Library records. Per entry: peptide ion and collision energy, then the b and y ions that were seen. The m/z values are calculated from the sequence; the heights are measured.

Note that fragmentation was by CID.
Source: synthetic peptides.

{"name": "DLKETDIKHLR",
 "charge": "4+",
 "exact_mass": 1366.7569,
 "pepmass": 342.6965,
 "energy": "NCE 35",
 "peaks": [
  {"mass_to_charge": 144.605, "i": 1, "ann": "y2++"},
  {"mass_to_charge": 175.119, "i": 5, "ann": "y1"},
  {"mass_to_charge": 179.110, "i": 1, "ann": "b3++"},
  {"mass_to_charge": 185.124, "i": 1, "ann": "y4+++"},
  {"mass_to_charge": 213.135, "i": 7, "ann": "y3++"},
  {"mass_to_charge": 222.818, "i": 100, "ann": "y5+++"},
  {"mass_to_charge": 229.118, "i": 6, "ann": "b2"},
  {"mass_to_charge": 243.632, "i": 1, "ann": "b4++"},
  {"mass_to_charge": 261.161, "i": 2, "ann": "y6+++"},
  {"mass_to_charge": 277.182, "i": 8, "ann": "y4++"},
  {"mass_to_charge": 288.203, "i": 6, "ann": "y2"},
  {"mass_to_charge": 294.155, "i": 2, "ann": "b5++"},
  {"mass_to_charge": 294.843, "i": 43, "ann": "y7+++"},
  {"mass_to_charge": 315.175, "i": 2, "ann": "b8+++"},
  {"mass_to_charge": 333.724, "i": 66, "ann": "y5++"},
  {"mass_to_charge": 337.858, "i": 2, "ann": "y8+++"},
  {"mass_to_charge": 351.669, "i": 1, "ann": "b6++"},
  {"mass_to_charge": 357.213, "i": 1, "ann": "b3"},
  {"mass_to_charge": 360.861, "i": 4, "ann": "b9+++"},
  {"mass_to_charge": 380.556, "i": 42, "ann": "y9+++"},
  {"mass_to_charge": 391.238, "i": 12, "ann": "y6++"},
  {"mass_to_charge": 398.556, "i": 1, "ann": "b10+++"},
  {"mass_to_charge": 408.211, "i": 1, "ann": "b7++"},
  {"mass_to_charge": 418.251, "i": 20, "ann": "y10+++"},
  {"mass_to_charge": 425.262, "i": 9, "ann": "y3"},
  {"mass_to_charge": 441.761, "i": 7, "ann": "y7++"},
  {"mass_to_charge": 472.258, "i": 1, "ann": "b8++"},
  {"mass_to_charge": 486.256, "i": 8, "ann": "b4"},
  {"mass_to_charge": 506.283, "i": 2, "ann": "y8++"},
  {"mass_to_charge": 540.788, "i": 1, "ann": "b9++"},
  {"mass_to_charge": 553.357, "i": 1, "ann": "y4"},
  {"mass_to_charge": 570.330, "i": 1, "ann": "y9++"},
  {"mass_to_charge": 587.304, "i": 3, "ann": "b5"},
  {"mass_to_charge": 597.330, "i": 1, "ann": "b10++"},
  {"mass_to_charge": 666.441, "i": 1, "ann": "y5"},
  {"mass_to_charge": 702.330, "i": 8, "ann": "b6"},
  {"mass_to_charge": 815.415, "i": 1, "ann": "b7"}
]}

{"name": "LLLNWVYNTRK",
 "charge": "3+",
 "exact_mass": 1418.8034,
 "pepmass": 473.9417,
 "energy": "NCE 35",
 "peaks": [
  {"mass_to_charge": 147.113, "i": 1, "ann": "y1"},
  {"mass_to_charge": 152.111, "i": 1, "ann": "y2++"},
  {"mass_to_charge": 227.175, "i": 6, "ann": "b2"},
  {"mass_to_charge": 259.656, "i": 1, "ann": "y4++"},
  {"mass_to_charge": 340.259, "i": 1, "ann": "b3"},
  {"mass_to_charge": 341.188, "i": 1, "ann": "y5++"},
  {"mass_to_charge": 390.722, "i": 1, "ann": "y6++"},
  {"mass_to_charge": 404.262, "i": 1, "ann": "y3"},
  {"mass_to_charge": 454.302, "i": 1, "ann": "b4"},
  {"mass_to_charge": 483.761, "i": 1, "ann": "y7++"},
  {"mass_to_charge": 518.305, "i": 1, "ann": "y4"},
  {"mass_to_charge": 540.783, "i": 7, "ann": "y8++"},
  {"mass_to_charge": 597.325, "i": 100, "ann": "y9++"},
  {"mass_to_charge": 637.356, "i": 1, "ann": "b10++"},
  {"mass_to_charge": 640.382, "i": 1, "ann": "b5"},
  {"mass_to_charge": 653.867, "i": 13, "ann": "y10++"},
  {"mass_to_charge": 681.368, "i": 1, "ann": "y5"},
  {"mass_to_charge": 739.450, "i": 1, "ann": "b6"},
  {"mass_to_charge": 780.436, "i": 1, "ann": "y6"},
  {"mass_to_charge": 902.513, "i": 1, "ann": "b7"},
  {"mass_to_charge": 966.516, "i": 1, "ann": "y7"},
  {"mass_to_charge": 1016.556, "i": 1, "ann": "b8"},
  {"mass_to_charge": 1117.604, "i": 1, "ann": "b9"}
]}

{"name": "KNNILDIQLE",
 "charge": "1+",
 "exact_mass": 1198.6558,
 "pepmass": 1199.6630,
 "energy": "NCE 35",
 "peaks": [
  {"mass_to_charge": 357.188, "i": 1, "ann": "b3"},
  {"mass_to_charge": 389.203, "i": 1, "ann": "y3"},
  {"mass_to_charge": 470.272, "i": 10, "ann": "b4"},
  {"mass_to_charge": 502.287, "i": 1, "ann": "y4"},
  {"mass_to_charge": 583.356, "i": 27, "ann": "b5"},
  {"mass_to_charge": 617.314, "i": 1, "ann": "y5"},
  {"mass_to_charge": 698.383, "i": 68, "ann": "b6"},
  {"mass_to_charge": 730.398, "i": 2, "ann": "y6"},
  {"mass_to_charge": 811.467, "i": 88, "ann": "b7"},
  {"mass_to_charge": 843.482, "i": 2, "ann": "y7"},
  {"mass_to_charge": 939.526, "i": 57, "ann": "b8"},
  {"mass_to_charge": 957.525, "i": 3, "ann": "y8"},
  {"mass_to_charge": 1052.610, "i": 100, "ann": "b9"},
  {"mass_to_charge": 1071.568, "i": 5, "ann": "y9"}
]}